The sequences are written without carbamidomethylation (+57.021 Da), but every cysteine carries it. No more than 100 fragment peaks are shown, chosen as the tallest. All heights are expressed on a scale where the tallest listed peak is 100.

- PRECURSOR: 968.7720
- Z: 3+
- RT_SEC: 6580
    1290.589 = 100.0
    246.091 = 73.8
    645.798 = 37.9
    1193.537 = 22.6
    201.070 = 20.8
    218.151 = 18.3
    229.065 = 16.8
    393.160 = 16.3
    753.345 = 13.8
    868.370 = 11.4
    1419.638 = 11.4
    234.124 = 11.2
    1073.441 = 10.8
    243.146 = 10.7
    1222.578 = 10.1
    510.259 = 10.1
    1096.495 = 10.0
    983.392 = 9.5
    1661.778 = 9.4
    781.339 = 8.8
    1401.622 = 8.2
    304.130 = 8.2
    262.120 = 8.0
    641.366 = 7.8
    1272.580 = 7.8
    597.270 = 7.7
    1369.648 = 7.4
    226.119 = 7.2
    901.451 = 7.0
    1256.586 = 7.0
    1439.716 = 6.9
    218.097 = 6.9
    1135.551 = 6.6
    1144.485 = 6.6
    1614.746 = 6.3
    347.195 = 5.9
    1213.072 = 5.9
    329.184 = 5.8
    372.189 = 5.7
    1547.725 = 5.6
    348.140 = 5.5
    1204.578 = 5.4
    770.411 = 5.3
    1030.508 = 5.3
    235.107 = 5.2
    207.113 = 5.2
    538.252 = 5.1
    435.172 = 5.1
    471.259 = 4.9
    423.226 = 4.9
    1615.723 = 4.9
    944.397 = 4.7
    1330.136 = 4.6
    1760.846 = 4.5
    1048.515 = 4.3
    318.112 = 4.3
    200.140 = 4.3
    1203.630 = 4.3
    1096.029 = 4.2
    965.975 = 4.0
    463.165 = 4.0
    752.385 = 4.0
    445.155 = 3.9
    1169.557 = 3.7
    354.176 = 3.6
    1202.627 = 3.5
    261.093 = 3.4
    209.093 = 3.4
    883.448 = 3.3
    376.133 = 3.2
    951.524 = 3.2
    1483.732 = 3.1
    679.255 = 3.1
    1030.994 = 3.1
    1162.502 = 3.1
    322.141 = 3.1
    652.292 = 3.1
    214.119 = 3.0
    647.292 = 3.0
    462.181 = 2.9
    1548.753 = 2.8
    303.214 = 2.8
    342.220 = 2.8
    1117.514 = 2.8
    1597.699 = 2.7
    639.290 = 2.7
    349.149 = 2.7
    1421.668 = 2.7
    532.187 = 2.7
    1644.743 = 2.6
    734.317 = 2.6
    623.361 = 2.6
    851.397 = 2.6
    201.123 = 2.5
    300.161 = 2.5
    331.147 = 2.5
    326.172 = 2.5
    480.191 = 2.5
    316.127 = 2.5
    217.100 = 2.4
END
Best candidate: MNFSSFMEGLVNKEPPLDDNEYEAK (high, 99%)
Formula: C127H190N30O44S2; Calculated monoisotopic mass: 2903.2994 Da; Precursor mass error: -1.8 ppm; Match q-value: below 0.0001; Neutral mass: 2903.294 Da; Order not shown by the fragments: M1-N2, G9-L10, A24-K25
Fragment matches:
200.140	y2-H2O
201.123	y2-NH3
207.113	internal FS-CO
214.119	internal VN
217.100	internal FS-H2O
218.097	a2
218.151	y2
229.065	b2-NH3
234.124	internal NF-CO
235.107	internal FS
243.146	internal NK
246.091	b2
261.093	internal ME
262.120	internal NF
304.130	internal FSS-H2O
318.112	internal MEG
322.141	internal FSS
326.172	internal PLD
329.184	y3-H2O
347.195	y3
349.149	internal NFS
354.176	internal NKE-H2O
372.189	internal NKE
376.133	b3-NH3
393.160	b3
423.226	internal PPLD
462.181	b4-H2O
463.165	b4-NH3
471.259	internal VNKE
480.191	b4
510.259	y4
538.252	internal PPLDD
597.270	y10^2+
639.290	y5
645.798	y11^2+
652.292	internal PPLDDN
753.345	y6
868.370	y7
965.975	y17^2+
983.392	y8
1030.508	y18^2+
1096.029	y19^2+
1096.495	y9
1144.485	b10
1169.557	y20^2+
1193.537	y10
1213.072	y21^2+
1256.586	y22^2+
1272.580	y11-H2O
1290.589	y11
1330.136	y23^2+
1401.622	y12-H2O
1419.638	y12
1547.725	y13
1597.699	b14-NH3
1614.746	b14
1644.743	y14-NH3
1661.778	y14
1760.846	y15

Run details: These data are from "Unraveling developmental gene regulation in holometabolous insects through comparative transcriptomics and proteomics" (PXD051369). Organism(s): Bombyx mori. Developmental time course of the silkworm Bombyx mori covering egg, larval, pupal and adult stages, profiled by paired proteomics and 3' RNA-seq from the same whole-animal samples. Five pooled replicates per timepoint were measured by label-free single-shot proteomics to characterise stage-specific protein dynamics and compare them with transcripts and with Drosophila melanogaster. Sample details: material: whole animal; time: pupa, day 3 post-pupation; stage: pupa. Digestion enzyme: trypsin. Instrument and fragmentation method: Orbitrap Exploris 480, HCD.